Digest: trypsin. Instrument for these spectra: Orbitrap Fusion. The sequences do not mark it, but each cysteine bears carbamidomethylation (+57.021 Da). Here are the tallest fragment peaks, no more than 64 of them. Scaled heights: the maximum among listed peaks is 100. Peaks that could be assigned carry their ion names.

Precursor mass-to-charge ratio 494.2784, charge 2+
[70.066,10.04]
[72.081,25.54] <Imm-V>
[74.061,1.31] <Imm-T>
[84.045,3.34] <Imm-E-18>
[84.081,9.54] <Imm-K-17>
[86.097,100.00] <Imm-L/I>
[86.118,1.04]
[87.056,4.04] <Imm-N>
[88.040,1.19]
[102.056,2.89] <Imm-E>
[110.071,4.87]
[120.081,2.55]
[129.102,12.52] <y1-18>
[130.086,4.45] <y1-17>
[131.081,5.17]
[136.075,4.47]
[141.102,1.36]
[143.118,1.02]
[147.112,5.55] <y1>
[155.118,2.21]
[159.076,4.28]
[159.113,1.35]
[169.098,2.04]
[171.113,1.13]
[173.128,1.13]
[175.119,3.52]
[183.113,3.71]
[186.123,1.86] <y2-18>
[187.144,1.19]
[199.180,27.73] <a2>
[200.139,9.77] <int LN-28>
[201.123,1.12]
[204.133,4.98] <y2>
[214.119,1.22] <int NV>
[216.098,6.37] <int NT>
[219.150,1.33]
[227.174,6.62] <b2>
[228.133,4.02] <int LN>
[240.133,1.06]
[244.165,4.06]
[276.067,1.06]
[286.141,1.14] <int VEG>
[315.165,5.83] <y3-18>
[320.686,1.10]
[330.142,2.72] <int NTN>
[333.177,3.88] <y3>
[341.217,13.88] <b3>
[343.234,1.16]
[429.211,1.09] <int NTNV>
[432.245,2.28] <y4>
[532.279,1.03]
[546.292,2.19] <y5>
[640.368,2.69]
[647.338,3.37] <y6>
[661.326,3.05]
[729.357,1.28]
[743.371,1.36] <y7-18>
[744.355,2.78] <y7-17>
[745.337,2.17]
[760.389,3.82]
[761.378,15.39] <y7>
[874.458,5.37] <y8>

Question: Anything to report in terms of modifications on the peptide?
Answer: The answer is no.

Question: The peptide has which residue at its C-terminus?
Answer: K (lysine).

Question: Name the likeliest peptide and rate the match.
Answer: ILNTNVEGK
Posterior probability: 0.99